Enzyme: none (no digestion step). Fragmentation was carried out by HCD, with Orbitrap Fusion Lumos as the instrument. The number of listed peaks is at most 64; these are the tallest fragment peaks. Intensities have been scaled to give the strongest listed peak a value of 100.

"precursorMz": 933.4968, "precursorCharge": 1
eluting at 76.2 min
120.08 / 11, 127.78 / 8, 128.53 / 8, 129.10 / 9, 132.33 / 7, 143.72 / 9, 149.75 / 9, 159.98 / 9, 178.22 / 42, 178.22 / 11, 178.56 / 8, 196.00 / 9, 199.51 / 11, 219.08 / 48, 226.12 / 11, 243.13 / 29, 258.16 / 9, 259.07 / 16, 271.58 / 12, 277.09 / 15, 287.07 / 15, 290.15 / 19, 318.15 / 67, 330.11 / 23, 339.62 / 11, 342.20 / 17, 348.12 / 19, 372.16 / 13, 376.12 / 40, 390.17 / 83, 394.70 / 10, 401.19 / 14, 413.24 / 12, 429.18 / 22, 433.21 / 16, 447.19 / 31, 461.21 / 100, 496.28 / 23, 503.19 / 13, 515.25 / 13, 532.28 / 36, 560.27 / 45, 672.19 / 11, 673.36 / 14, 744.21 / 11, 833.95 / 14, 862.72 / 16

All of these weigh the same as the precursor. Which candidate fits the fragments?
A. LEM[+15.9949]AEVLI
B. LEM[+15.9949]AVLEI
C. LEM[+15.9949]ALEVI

Option B.

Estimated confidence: almost certain, 99%
Annotated peaks: b2 243.13 | internal-M[+15.9949]AV 318.15 | internal-EM[+15.9949]A-H2O 330.11 | internal-VLE 342.20 | internal-EM[+15.9949]A 348.12 | b3 390.17 | internal-AVLE 413.24 | a4 433.21 | internal-EM[+15.9949]AV 447.19 | b4 461.21 | b5-CH4SO 496.28 | a5 532.28 | b5 560.27 | b6 673.36